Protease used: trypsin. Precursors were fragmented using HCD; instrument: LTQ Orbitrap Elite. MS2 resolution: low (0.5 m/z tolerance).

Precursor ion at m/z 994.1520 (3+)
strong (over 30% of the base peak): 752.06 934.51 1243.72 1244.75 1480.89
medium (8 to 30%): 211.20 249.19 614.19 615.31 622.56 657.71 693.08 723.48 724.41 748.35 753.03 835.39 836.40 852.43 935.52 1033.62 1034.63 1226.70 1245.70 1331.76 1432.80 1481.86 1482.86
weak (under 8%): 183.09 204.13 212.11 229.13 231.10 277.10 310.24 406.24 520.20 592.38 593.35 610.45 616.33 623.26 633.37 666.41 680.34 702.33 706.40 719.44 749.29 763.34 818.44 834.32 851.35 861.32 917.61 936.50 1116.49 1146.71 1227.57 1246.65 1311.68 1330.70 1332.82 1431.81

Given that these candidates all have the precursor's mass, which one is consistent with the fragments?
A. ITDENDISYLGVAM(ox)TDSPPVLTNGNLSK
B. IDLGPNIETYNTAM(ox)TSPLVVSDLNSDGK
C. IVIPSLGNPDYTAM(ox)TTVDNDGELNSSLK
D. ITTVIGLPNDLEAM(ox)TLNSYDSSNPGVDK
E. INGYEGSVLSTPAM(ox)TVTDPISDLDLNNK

Choice B (IDLGPNIETYNTAM(ox)TSPLVVSDLNSDGK). Matched b and y ions: 4 for A, 19 for B, 2 for C, 3 for D and 2 for E.

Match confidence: near certain
Interpreted peaks: 204.13: y_2, 211.20: b_2-H2O, 229.13: b_2, 406.24: y_4, 520.20: y_5, 592.38: b_6-H2O, 593.35: b_6-NH3, 610.45: b_6, 615.31: y_6-H2O, 622.56: y_12++, 633.37: y_6, 706.40: b_7-NH3, 723.48: b_7, 724.41: b_7 M+1, 748.35: y_7, 749.29: y_7 M+1, 818.44: y_8-NH3, 835.39: y_8, 836.40: y_8 M+1, 852.43: b_8, 934.51: y_9, 1033.62: y_10, 1034.63: y_10 M+1, 1116.49: b_10, 1146.71: y_11, 1226.70: y_12-NH3, 1227.57: y_12-NH3 M+1, 1243.72: y_12, 1244.75: y_12 M+1, 1330.70: y_13, 1331.76: b_12 or b_25++, 1431.81: y_14